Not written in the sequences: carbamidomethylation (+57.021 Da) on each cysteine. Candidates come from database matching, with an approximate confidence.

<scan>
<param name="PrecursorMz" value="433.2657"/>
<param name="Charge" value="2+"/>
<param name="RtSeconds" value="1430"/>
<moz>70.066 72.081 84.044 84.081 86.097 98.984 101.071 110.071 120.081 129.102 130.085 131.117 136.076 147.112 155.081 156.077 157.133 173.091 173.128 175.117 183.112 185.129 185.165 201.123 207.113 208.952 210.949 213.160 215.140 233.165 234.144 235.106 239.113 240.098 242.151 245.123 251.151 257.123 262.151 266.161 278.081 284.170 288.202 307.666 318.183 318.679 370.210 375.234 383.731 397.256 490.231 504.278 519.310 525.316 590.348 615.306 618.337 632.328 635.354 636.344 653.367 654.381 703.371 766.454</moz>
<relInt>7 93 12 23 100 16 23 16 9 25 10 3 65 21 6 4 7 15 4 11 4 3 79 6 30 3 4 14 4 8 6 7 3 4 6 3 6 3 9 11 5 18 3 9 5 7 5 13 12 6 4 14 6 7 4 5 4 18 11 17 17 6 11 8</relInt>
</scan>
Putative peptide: VLQQLHK (99%)
Mods: none
Chemical formula: C39H68N12O10
Calculated mass: 864.5181 Da
Precursor mass error: -1.5 ppm
Bond coverage: 6 of 6
Species: Saccharomyces cerevisiae
Stretches of unproven order: none
Peak labels: imm. V = 72.081; imm. Q-NH3 = 84.044; imm. K-NH3 = 84.081; imm. L/I = 86.097; imm. Q = 101.071; imm. H = 110.071; y1-H2O = 129.102; y1-NH3 = 130.085; y1 = 147.112; a2 = 185.165; b2 = 213.160; int. LQ = 242.151; int. LH = 251.151; int. QQ = 257.123; y2-H2O = 266.161; y2 = 284.170; y5-NH3++ = 318.679; int. LQQ = 370.210; y6++ = 383.731; y3 = 397.256; y4 = 525.316; y5-NH3 = 636.344; y5 = 653.367; y6 = 766.454

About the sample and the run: The sample was prepared from Saccharomyces cerevisiae. Experimental condition: strain: S288c (ATCC 204508); material: tryptic digest of whole cells with spiked-in protein digests; spike-in mixture: sample 1. enzyme=trypsin. MS instrument: Q Exactive | fragmentation: HCD.